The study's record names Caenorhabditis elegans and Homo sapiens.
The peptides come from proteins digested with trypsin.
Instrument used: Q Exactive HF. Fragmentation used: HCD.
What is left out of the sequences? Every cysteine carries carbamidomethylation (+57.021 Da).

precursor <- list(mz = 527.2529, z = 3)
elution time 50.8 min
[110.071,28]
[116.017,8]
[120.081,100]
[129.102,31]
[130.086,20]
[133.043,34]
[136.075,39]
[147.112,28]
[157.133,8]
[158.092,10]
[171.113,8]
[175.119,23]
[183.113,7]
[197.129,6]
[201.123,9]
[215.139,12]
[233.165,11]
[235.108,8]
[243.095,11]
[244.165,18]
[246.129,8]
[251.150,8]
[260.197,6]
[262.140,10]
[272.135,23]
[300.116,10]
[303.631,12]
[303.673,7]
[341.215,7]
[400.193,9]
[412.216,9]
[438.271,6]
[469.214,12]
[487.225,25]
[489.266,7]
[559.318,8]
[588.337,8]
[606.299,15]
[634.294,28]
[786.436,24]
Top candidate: RN(deam)QSFCPTVNLDK
Conf.: fairly high
Modified residues: deamidation on N2
Theoretical neutral mass: 1578.7460 Da
Error: -5.8 ppm
Explained intensity: 61%
Bond coverage: 9 of 12
Source protein: Large ribosomal subunit protein uL15 (RPL27A, P46776)
Taxon: Homo sapiens
Peak assignments:
F immonium 120.08
y1-H2O 129.10
y1-NH3 130.09
C(cam) immonium 133.04
y1 147.11
internal TV-H2O 183.11
internal TV 201.12
b4-H2O 2+ 235.11
y2 262.14
b2 272.14
b3 400.19
internal PTVN 412.22
b4-H2O 469.21
b4 487.23
y4 489.27
y5 588.34
a5 606.30
b5 634.29
y7 786.44